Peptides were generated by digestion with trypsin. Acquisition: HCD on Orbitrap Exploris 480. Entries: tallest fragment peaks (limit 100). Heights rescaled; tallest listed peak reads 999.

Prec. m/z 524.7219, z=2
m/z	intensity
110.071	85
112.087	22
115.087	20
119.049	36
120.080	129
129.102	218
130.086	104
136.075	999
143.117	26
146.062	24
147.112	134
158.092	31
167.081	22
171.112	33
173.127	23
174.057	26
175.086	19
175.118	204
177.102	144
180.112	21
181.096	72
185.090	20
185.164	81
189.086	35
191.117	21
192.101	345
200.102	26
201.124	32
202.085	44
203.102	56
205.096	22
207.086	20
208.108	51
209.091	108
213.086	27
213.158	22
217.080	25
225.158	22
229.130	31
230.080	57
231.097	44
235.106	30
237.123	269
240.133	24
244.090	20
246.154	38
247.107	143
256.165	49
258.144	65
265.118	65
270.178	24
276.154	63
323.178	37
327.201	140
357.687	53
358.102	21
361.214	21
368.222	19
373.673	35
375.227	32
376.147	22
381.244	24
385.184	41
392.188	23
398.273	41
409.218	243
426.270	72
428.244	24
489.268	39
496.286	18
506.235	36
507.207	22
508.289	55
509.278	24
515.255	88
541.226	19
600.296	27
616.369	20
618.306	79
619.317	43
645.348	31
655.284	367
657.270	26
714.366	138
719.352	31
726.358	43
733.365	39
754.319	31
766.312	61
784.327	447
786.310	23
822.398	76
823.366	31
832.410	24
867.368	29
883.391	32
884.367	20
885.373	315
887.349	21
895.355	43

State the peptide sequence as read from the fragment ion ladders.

Precursor: m/z 524.7219; charge: 2+; neutral mass: 1047.429 Da.

y ladder from the C-terminus, baseline water + proton = 19.018:
y1 175.118: +156.100 = R
y2 246.154: +71.036 = A
y3 409.218: +163.064 = Y
y5 655.284: +246.066 = a gap that may be D + M (this step gives no order)
y6 784.327: +129.043 = E
y7 885.373: +101.046 = T
Step from the last y ion to MH+: 163.06 = Y

Together the steps give YTE[246.066 Da]YAR, with each open stretch written as its mass.

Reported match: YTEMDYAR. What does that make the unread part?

MD accounts for the 246.066 gap (calc. 246.067).
Whole peptide: calculated 1047.433 Da, measured 1047.429.

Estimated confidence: 99%
Peak assignments: 136.08 = Imm-Y | 784.33 = y6 | 655.28 = y5 | 885.37 = y7 | 237.12 = a2 | 409.22 = y3 | 175.12 = y1 | 247.11 = b2-H2O | 265.12 = b2 | 766.31 = y6-H2O | 203.10 = int(TE-CO) | 231.10 = int(TE) | 246.15 = y2 | 506.24 = y4-H2O | 229.13 = y2-NH3 | 158.09 = y1-NH3 | 235.11 = int(YA) | 867.37 = y7-H2O | 213.09 = int(TE-H2O) | 392.19 = y3-NH3 | 112.09 = Imm-R-NH3 | 376.15 = b3-H2O